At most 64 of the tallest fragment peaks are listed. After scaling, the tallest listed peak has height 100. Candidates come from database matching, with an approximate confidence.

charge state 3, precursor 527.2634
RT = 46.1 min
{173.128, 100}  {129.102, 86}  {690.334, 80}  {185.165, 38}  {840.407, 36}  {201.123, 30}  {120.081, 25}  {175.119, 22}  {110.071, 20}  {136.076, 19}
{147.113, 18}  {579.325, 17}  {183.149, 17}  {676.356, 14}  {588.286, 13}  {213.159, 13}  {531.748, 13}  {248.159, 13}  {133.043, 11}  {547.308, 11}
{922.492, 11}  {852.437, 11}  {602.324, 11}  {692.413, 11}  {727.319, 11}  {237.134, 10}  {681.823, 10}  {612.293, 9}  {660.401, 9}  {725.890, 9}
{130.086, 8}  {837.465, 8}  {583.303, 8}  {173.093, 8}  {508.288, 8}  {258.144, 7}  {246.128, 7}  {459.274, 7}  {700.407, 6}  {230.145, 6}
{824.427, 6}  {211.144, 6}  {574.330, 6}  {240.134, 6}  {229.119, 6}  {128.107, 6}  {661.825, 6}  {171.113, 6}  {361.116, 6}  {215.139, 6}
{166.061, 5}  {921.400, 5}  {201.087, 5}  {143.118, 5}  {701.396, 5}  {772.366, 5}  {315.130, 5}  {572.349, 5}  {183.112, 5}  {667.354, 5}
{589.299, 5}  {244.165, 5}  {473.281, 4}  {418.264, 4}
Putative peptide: SIGFIGHYMDQRR, 99%
Modified residues: none
Formula: C69H106N22O19S
Theoretical neutral mass: 1578.7725 Da
Mass error: -2.6 ppm
Intensity explained: 42%
Backbone bonds with an ion: 6 of 12
From protein: ATP-citrate synthase (100119651, A0A7M7H182)
Protein's organism: Nasonia vitripennis
Observed mass: 1578.768 Da
Ions assigned: y1 (175.12); y3 (459.27); y3^2 (230.15); y8^2 (531.75); y9^2 (588.29); y10^2 (661.83); y11^2 (690.33); b2 (201.12); b3 (258.14); y11-NH3^2 (681.82); b2-H2O (183.11); b3-H2O (240.13); a2 (173.13); internal-IG-CO (143.12); internal-IG (171.11); imm. H (110.07); imm. F (120.08); imm. Y (136.08)

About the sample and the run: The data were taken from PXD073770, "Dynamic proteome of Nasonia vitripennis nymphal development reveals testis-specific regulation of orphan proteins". The analysed material came from Nasonia vitripennis. Digestion protease: trypsin. These spectra were measured on Q Exactive HF.